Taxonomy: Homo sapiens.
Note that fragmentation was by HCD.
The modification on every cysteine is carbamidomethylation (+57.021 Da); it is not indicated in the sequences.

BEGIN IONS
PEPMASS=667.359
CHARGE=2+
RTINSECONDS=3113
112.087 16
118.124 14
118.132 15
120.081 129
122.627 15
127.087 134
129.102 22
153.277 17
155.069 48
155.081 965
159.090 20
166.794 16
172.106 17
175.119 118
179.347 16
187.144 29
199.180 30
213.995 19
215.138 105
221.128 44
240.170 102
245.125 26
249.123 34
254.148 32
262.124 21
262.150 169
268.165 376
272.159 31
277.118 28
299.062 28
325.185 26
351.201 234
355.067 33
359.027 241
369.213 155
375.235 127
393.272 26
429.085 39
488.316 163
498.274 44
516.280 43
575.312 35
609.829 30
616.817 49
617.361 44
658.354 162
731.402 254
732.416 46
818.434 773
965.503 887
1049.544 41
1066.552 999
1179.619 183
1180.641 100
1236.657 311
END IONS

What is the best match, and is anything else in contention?
PGLTFSNELISR (99%)

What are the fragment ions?
m/z 112.087: immonium R-NH3
m/z 120.081: immonium F
m/z 127.087: a2
m/z 155.081: b2
m/z 175.119: y1
m/z 187.144: int(LT-CO)
m/z 215.138: int(LT)
m/z 221.128: int(TF-CO)
m/z 240.170: a3
m/z 245.125: y2-NH3
m/z 249.123: int(TF)
m/z 254.148: int(GLT-H2O)
m/z 262.150: y2
m/z 268.165: b3
m/z 272.159: int(GLT)
m/z 351.201: b4-H2O
m/z 369.213: b4
m/z 375.235: y3
m/z 488.316: y4
m/z 498.274: b5-H2O
m/z 516.280: b5
m/z 609.829: y11-H2O++
m/z 617.361: y5
m/z 658.354: prec-H2O++
m/z 731.402: y6
m/z 818.434: y7
m/z 965.503: y8
m/z 1066.552: y9
m/z 1236.657: y11

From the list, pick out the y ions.
y1, y2, y3, y4, y5, y6, y7, y8, y9 and y11.